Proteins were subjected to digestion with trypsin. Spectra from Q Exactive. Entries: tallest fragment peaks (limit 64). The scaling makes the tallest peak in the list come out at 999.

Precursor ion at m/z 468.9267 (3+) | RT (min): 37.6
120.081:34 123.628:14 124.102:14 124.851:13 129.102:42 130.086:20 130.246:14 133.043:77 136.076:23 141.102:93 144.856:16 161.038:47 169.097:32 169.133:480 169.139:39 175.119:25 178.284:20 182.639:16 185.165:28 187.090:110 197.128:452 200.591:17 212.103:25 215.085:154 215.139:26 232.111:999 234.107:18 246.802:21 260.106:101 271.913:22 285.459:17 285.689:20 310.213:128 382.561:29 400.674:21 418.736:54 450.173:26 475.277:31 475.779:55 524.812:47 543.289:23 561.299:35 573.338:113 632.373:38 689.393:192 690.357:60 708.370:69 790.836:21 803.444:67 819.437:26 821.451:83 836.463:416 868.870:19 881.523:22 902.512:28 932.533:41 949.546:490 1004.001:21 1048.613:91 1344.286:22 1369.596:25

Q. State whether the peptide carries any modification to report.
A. Yep: carbamidomethylation on C1.

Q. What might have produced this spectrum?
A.
1. C(cam)VPVIFGTRLDK (0.99)

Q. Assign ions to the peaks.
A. 632.37 is y5, 689.39 is y6 +G, 836.46 is y7 +F, 418.74 is y7++, 949.55 is y8 +I, 475.28 is y8++, 1048.61 is y9 +V, 524.81 is y9++, 573.34 is y10++ +P, 382.56 is y10+++, 260.11 is b2 +C(cam)V, 129.10 is y1-H2O, 130.09 is y1-NH3, 819.44 is y7-NH3, 133.04 is a1, 232.11 is a2, 169.13 is int VP-CO, 197.13 is int VP, 310.21 is int PVI, 120.08 is imm F